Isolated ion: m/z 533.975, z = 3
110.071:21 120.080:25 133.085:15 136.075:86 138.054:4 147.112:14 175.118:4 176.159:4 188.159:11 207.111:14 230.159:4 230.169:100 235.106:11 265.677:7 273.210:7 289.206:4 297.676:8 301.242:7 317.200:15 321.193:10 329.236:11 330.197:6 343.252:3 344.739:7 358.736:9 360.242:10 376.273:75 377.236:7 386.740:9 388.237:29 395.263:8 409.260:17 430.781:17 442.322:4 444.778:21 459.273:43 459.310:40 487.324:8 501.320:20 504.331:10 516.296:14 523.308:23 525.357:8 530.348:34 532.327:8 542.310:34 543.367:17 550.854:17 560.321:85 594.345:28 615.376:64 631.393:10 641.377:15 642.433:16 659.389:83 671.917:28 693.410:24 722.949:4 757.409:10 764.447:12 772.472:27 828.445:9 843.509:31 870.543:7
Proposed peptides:
1. (+229.16)-SAATVLAYAM(+15.99)K(+229.16) 0.99
Mods: a TMT 6/10/11-plex tag on the N-terminus, oxidation on M10 and a TMT 6/10/11-plex tag on K11
Molecular formula: C66[13C]8H124N14[15N]2O20S
Monoisotopic mass: 1598.9108 Da
Explained intensity: 66%
Precursor neutral mass: 1598.903 Da
Fragment annotation: 376.273 = y(1), 523.308 = y(2), 594.345 = y(3), 297.676 = y(3)^2+, 757.409 = y(4), 828.445 = y(5), 317.200 = b(1), 388.237 = b(2), 459.273 = b(3), 560.321 = b(4), 659.389 = b(5), 772.472 = b(6), 843.509 = b(7), 459.310 = y(2)-CH4SO, 530.348 = y(3)-CH4SO, 265.677 = y(3)-CH4SO^2+, 693.410 = y(4)-CH4SO, 764.447 = y(5)-CH4SO, 542.310 = b(4)-H2O, 641.377 = b(5)-H2O, 289.206 = a(1), 360.242 = a(2), 532.327 = a(4), 631.393 = a(5), 207.111 = int(AY-CO), 235.106 = int(AY), 136.075 = Imm-Y, 230.169 = intact tag

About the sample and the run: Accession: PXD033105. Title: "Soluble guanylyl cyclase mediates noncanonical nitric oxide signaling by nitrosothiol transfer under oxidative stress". The study covers Mus musculus and Rattus norvegicus. Proteins were digested with trypsin. Recorded on Q Exactive HF.